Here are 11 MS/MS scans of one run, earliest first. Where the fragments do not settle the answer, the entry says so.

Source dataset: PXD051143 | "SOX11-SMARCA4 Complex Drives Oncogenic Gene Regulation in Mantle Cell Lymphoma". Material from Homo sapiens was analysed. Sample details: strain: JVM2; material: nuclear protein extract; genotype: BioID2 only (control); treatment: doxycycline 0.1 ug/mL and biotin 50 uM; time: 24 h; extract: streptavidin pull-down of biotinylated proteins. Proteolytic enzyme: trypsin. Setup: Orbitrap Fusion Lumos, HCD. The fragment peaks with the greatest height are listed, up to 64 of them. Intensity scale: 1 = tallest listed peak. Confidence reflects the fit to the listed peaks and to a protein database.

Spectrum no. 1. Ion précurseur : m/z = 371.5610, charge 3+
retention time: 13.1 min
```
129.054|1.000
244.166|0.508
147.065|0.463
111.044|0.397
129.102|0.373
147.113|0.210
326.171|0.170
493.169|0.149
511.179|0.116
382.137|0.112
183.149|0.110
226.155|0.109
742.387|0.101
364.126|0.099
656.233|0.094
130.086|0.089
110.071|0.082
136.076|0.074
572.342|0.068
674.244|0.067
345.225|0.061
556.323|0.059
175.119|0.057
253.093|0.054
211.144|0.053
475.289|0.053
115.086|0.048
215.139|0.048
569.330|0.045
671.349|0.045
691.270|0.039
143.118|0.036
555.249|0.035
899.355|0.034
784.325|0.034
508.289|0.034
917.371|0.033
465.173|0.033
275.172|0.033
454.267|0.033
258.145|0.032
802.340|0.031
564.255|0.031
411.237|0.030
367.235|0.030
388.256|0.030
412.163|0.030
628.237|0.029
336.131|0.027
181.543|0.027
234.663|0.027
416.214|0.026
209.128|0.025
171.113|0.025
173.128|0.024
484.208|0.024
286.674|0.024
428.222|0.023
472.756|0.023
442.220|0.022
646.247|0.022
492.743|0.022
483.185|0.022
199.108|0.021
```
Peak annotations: y1 = 147.113; y3 = 275.172; y4 = 388.256; y5 = 475.289; y6 = 572.342; y6 2+ = 286.674; y1-H2O = 129.102; y1-NH3 = 130.086; y3-NH3 = 258.145
Possible sequences: {"TKPLTPSIGAK": 0.80}
Neutral mass: 1111.661 Da

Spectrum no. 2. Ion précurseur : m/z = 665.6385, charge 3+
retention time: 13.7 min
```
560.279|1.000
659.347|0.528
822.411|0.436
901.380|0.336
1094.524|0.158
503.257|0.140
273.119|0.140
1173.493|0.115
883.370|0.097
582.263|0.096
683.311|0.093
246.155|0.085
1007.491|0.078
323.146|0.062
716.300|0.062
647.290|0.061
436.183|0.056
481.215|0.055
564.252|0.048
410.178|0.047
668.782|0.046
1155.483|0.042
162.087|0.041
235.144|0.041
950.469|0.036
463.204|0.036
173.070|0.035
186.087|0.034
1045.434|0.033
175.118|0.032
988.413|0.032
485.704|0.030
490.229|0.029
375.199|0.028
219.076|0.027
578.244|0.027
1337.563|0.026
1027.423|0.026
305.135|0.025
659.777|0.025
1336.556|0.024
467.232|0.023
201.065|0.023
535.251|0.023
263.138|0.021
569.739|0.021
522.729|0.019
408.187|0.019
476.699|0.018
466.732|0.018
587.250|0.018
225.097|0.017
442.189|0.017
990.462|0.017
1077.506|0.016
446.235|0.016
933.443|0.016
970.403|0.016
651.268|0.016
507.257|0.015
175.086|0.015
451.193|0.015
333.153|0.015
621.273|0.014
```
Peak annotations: none
Possible sequences: unassigned
Neutral mass: 1993.894 Da

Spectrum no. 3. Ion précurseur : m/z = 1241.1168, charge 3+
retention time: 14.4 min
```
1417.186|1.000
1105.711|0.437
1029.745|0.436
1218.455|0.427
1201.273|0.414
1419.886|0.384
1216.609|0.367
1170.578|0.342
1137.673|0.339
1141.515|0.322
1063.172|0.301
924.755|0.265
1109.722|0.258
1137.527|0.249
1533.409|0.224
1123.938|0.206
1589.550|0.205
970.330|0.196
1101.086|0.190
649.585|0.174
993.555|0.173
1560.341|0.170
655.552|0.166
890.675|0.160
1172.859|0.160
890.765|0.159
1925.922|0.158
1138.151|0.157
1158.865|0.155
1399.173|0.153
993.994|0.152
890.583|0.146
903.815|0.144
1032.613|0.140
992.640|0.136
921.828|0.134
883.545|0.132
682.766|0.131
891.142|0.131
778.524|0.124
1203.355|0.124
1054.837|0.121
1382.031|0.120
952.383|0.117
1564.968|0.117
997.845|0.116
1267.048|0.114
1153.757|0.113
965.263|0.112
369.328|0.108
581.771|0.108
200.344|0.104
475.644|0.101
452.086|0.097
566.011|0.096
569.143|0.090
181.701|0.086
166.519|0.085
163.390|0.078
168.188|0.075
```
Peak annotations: none
Possible sequences: unknown
Neutral mass: 3720.329 Da

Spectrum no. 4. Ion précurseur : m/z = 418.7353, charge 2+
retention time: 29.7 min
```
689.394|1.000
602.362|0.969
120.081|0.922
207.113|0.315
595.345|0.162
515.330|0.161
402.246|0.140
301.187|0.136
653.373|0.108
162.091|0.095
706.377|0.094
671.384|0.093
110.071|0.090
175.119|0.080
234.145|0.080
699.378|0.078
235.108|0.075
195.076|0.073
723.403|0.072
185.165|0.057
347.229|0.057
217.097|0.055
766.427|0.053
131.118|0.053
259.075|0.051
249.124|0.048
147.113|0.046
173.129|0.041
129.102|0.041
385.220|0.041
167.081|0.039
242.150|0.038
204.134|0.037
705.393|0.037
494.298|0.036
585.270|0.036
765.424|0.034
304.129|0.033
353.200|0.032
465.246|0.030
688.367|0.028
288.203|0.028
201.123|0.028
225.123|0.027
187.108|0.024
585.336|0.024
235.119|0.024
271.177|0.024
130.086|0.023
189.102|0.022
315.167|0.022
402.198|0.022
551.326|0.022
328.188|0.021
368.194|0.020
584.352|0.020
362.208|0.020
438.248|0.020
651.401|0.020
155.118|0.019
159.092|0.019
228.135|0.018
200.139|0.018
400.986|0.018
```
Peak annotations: y1 = 147.113; y2 = 204.134; y5 = 602.362; y6 = 689.394; b2 = 235.108; y1-H2O = 129.102; y1-NH3 = 130.086; y2-NH3 = 187.108; y5-H2O = 584.352; y5-NH3 = 585.336; y6-H2O = 671.384; b2-H2O = 217.097; a2 = 207.113; immonium F = 120.081
Possible sequences: {"FSELRGK": 0.45}
Neutral mass: 835.456 Da
Probably mixed in: QM[Oxidation]VIDVLHPGK, 3+, precursor 418.23. Ions: y3 = 301.187; y4 = 438.248; y5 = 551.326; y7 = 765.424

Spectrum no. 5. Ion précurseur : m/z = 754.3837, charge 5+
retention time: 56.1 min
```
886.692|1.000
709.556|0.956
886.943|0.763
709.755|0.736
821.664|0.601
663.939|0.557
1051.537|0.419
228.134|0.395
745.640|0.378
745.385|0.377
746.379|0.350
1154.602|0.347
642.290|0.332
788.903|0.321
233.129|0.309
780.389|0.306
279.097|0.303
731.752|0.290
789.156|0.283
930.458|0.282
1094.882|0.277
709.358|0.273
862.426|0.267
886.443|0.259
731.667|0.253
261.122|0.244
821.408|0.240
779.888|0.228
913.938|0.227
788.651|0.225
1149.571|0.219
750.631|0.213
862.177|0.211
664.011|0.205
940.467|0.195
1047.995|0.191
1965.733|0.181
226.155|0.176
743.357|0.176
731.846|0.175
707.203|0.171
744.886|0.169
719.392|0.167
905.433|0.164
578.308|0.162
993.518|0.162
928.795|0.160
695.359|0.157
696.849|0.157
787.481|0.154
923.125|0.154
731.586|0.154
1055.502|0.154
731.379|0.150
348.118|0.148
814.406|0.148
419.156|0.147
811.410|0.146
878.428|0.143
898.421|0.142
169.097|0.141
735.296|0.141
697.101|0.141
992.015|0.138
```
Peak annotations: none
Possible sequences: none found
Neutral mass: 3766.882 Da

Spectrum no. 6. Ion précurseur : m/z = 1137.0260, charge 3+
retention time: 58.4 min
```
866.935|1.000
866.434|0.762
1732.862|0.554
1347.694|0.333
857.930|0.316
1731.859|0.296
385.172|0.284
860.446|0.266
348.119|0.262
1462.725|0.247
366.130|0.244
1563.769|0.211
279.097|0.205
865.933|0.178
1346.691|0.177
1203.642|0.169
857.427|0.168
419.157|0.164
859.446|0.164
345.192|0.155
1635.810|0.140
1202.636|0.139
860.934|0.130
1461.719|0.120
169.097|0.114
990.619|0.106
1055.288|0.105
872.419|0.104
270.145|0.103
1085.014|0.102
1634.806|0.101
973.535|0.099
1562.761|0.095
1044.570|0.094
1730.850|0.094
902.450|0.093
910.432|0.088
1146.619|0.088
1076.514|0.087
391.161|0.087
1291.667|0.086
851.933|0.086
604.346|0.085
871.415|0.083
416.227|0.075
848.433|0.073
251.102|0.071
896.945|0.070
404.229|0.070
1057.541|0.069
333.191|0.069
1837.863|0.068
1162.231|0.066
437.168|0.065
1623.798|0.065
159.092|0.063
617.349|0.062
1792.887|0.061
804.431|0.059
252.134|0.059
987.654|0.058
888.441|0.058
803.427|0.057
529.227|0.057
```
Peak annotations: none
Possible sequences: no confident match
Neutral mass: 3408.056 Da

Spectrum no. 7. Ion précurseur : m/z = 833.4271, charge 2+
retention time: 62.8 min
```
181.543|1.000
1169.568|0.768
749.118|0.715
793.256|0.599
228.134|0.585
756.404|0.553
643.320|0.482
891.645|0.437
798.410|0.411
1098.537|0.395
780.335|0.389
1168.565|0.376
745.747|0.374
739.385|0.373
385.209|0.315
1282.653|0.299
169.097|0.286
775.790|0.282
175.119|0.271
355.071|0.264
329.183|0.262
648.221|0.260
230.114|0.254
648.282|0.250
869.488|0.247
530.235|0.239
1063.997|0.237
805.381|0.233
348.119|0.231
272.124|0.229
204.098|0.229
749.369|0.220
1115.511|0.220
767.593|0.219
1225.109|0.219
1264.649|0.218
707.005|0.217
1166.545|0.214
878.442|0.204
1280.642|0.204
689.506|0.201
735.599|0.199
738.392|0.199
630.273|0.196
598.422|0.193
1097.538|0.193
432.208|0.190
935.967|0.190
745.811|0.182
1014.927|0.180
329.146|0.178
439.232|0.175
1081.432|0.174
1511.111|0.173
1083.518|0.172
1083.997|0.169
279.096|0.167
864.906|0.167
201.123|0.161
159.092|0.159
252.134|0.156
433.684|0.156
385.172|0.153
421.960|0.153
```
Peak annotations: none
Possible sequences: unassigned
Neutral mass: 1664.840 Da

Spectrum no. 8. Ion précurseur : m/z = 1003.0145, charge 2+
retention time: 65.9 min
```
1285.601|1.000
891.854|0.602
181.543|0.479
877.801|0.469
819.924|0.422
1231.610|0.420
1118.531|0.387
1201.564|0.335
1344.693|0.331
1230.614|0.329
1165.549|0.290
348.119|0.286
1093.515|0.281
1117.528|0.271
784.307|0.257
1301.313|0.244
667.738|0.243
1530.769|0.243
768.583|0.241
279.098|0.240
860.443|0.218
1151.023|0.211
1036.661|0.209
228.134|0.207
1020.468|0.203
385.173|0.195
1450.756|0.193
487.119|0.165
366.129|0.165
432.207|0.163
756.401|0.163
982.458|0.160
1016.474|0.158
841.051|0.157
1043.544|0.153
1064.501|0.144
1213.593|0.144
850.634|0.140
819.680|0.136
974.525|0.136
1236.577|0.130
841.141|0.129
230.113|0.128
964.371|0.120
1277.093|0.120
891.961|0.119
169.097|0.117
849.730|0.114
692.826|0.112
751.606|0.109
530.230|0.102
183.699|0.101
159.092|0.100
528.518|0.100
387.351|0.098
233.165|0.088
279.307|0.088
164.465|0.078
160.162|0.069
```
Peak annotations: none
Possible sequences: unknown
Neutral mass: 2004.014 Da

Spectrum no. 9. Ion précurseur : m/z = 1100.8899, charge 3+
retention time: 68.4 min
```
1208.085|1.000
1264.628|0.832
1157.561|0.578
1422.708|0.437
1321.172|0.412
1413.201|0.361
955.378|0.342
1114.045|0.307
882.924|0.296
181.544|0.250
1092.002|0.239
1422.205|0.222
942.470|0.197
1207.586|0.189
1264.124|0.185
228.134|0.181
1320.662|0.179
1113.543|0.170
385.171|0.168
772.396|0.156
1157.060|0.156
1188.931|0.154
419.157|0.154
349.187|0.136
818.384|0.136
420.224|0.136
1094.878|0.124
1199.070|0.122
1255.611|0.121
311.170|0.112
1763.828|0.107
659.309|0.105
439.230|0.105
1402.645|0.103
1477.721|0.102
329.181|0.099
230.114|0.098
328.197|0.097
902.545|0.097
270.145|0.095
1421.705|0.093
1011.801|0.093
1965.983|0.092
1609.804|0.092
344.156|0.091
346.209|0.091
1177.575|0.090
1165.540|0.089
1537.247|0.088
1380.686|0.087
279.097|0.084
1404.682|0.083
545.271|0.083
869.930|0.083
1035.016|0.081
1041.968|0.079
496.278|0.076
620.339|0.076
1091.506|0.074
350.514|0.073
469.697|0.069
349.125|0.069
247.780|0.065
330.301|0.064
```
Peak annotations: none
Possible sequences: unassigned
Neutral mass: 3299.648 Da

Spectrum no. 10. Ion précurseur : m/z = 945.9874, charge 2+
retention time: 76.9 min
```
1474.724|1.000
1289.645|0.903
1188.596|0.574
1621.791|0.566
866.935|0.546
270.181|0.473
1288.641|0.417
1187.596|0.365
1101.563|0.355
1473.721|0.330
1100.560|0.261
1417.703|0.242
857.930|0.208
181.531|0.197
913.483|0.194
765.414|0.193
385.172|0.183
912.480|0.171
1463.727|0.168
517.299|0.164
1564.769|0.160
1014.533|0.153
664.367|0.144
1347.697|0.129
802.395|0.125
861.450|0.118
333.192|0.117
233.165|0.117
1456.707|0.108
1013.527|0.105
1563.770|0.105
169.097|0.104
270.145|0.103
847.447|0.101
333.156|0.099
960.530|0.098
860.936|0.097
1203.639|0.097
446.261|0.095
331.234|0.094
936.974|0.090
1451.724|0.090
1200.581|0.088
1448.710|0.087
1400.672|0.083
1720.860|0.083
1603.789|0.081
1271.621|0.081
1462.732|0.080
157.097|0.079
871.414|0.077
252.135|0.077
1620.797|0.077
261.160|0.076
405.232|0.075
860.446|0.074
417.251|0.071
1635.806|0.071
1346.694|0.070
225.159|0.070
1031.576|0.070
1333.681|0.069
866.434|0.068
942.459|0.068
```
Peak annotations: none
Possible sequences: none found
Neutral mass: 1889.960 Da
Several fragments fit a peptide of similar m/z: GVIFGQTSSTFTFADLAK, 2+, precursor 945.49. Ions: b2 = 157.097; b3 = 270.181; y3 = 331.234; b4 = 417.251; y4 = 446.261; y5 = 517.299; y6 = 664.367; y7 = 765.414; y8 = 912.480; y9 = 1013.527; y10 = 1100.560; y11 = 1187.596; y12 = 1288.641; y14 = 1473.721; y15 = 1620.797

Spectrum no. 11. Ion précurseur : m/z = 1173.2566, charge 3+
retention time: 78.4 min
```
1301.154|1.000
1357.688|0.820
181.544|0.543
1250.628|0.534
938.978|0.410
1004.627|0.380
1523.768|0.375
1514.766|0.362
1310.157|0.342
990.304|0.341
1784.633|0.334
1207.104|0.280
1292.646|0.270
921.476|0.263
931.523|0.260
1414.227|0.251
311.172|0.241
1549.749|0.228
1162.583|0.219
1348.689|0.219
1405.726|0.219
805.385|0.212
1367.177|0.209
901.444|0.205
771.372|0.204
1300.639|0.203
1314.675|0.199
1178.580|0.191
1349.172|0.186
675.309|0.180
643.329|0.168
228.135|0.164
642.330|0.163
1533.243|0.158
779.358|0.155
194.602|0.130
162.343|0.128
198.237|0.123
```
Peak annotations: none
Possible sequences: not identified
Neutral mass: 3516.748 Da